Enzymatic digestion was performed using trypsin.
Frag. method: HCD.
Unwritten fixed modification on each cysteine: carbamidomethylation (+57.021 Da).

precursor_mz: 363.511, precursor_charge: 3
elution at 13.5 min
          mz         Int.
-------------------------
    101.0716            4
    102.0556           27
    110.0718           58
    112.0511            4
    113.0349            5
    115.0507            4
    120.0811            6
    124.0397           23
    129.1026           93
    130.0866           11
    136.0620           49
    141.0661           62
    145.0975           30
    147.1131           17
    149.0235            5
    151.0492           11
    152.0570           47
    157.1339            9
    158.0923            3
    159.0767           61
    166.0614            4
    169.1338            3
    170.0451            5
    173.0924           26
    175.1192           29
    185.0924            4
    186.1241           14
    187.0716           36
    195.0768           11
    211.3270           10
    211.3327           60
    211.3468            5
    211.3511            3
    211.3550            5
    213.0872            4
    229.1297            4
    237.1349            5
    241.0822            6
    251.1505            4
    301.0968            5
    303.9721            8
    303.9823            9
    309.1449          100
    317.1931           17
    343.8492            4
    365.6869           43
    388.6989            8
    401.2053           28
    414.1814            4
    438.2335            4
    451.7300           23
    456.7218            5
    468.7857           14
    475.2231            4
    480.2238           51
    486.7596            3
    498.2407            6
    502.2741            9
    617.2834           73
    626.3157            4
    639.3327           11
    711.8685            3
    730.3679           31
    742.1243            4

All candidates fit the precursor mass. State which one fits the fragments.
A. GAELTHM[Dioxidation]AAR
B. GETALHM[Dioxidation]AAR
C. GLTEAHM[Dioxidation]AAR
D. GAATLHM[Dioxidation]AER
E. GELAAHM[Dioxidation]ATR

Answer B: GETALHM[Dioxidation]AAR. Count the b and y ions that match: 5 for A, 10 for B, 6 for C, 1 for D and 3 for E.

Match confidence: 90%
Fragment assignments: 102.0556 -> Imm-E | 110.0718 -> Imm-H | 145.0975 -> int TA-28 | 158.0923 -> y1-17 | 159.0767 -> a2 | 173.0924 -> int TA | 175.1192 -> y1 | 187.0716 -> b2 | 229.1297 -> y2-17 | 251.1505 -> int LH | 301.0968 -> int HM[Dioxidation] | 309.1449 -> y5^2 | 317.1931 -> y3 | 365.6869 -> y6^2 | 401.2053 -> y7^2 | 414.1814 -> int LHM[Dioxidation] | 451.7300 -> y8^2 | 480.2238 -> y4 | 617.2834 -> y5 | 730.3679 -> y6